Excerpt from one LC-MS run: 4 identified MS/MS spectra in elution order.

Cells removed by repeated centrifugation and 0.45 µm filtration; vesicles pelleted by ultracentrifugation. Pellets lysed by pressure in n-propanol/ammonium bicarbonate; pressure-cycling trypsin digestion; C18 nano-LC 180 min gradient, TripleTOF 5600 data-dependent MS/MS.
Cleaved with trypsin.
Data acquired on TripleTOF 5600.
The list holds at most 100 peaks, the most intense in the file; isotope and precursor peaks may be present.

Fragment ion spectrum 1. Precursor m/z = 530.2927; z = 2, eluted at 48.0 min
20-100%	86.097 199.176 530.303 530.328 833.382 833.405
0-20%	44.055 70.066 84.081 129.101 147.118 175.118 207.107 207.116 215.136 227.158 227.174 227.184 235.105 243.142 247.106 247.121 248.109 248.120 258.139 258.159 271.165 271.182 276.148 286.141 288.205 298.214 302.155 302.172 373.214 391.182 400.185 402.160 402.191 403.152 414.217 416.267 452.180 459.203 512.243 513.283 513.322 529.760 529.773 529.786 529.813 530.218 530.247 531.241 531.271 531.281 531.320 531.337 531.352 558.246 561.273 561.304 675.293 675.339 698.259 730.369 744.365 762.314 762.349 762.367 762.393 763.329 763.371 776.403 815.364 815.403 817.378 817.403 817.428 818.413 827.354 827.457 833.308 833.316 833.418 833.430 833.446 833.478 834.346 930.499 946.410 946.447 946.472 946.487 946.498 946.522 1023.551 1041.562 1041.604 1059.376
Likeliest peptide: IIASNGLDEK (0.99)
Assignments: 84.081 imm K-NH3, 86.097 imm L/I, 129.101 y1-H2O, 147.118 y1, 199.176 a2, 227.174 b2, 258.139 y2-H2O, 276.148 y2, 286.141 internal-GLD, 298.214 b3, 391.182 y3, 400.185 internal-NGLD, 561.273 y5, 675.339 y6, 744.365 y7-H2O, 762.367 y7, 763.371 y7 iso1, 815.403 y8-H2O, 833.405 y8, 946.487 y9

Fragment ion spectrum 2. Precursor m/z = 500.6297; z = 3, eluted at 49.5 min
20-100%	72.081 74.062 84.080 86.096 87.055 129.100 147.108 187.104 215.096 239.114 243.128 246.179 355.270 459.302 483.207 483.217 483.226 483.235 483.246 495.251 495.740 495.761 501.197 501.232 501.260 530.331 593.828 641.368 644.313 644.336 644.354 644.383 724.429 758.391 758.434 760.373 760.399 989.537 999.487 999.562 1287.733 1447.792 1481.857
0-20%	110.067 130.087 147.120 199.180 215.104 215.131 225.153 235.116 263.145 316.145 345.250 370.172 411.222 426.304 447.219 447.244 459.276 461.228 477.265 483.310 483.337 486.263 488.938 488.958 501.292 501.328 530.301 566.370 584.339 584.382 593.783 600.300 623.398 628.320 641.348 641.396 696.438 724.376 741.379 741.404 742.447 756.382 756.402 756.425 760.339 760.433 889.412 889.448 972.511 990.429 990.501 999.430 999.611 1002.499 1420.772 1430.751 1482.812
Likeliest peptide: KIIAGTGTNNANVVK (0.99)
Assignments: 72.081 imm V, 74.062 y1++, 84.080 imm K-NH3, 86.096 imm L/I, 87.055 imm N, 129.100 y1-H2O, 130.087 y1-NH3, 147.108 y1, 225.153 b2-NH3, 246.179 y2, 345.250 y3, 355.270 b3, 426.304 b4, 459.302 y4, 477.265 b10-NH3++, 483.337 b5, 530.331 y5, 566.370 b6-H2O, 584.382 b6, 623.398 b7-H2O, 641.396 b7, 644.383 y6, 724.429 b8-H2O, 741.379 y7-NH3, 742.447 b8, 758.434 y7, 999.487 y10-H2O

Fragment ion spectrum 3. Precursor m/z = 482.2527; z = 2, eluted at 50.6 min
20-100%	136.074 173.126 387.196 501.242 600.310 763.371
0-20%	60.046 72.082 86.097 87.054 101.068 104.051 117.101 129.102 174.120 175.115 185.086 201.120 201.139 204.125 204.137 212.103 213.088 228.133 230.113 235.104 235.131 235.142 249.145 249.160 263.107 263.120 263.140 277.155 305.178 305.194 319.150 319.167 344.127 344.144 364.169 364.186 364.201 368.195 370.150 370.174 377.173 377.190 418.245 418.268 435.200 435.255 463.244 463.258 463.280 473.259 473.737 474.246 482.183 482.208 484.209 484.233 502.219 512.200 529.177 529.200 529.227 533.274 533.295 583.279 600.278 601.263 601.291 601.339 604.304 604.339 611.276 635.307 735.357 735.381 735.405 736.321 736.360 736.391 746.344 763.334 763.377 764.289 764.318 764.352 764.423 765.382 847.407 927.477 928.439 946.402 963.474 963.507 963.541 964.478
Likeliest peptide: SLYVNPDR (0.99)
Assignments: 60.046 a1, 72.082 imm V, 86.097 imm L/I, 87.054 imm N, 136.074 imm Y, 173.126 a2, 175.115 y1, 201.120 b2, 212.103 internal-NP, 213.088 internal-PD, 235.142 internal-YV-CO, 249.160 internal-LY-CO, 263.140 internal-YV, 277.155 internal-LY, 364.186 b3, 370.174 y3-NH3, 387.196 y3, 435.255 a4, 463.258 b4, 473.737 precursor-NH3++, 474.246 precursor-NH3++ iso1, 484.209 y4-NH3, 501.242 y4, 583.279 y5-NH3, 600.310 y5, 746.344 y6-NH3, 763.371 y6

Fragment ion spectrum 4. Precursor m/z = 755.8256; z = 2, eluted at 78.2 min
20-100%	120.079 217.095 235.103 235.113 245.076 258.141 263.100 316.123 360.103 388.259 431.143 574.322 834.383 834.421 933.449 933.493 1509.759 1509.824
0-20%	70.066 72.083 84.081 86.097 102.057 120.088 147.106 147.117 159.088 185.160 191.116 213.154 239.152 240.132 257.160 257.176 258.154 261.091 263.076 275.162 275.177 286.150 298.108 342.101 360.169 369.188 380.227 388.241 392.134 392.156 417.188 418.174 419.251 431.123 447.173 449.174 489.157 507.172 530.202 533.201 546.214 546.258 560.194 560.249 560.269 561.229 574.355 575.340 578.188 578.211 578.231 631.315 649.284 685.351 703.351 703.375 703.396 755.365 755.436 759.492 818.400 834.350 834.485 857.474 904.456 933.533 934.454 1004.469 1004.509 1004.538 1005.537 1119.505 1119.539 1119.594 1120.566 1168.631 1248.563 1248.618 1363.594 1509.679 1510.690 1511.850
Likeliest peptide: FDEDAVMEWLQK (0.99)
Assignments: 72.083 imm V, 84.081 imm K-NH3, 86.097 imm L/I, 102.057 imm E, 120.079 imm F, 147.117 y1, 235.103 a2, 257.160 y2-H2O, 258.141 y2-NH3, 263.100 b2, 275.177 y2, 360.103 internal-DED, 388.259 y3, 392.156 b3, 431.143 internal-DEDA, 447.173 internal-MEW, 489.157 b4-H2O, 507.172 b4, 560.194 b5-H2O, 560.249 internal-MEWL, 560.269 y9++, 574.322 y4, 578.211 b5, 685.351 y5-H2O, 703.375 y5, 834.421 y6, 933.493 y7, 1004.509 y8, 1119.539 y9, 1248.618 y10, 1363.594 y11, 1510.690 precursor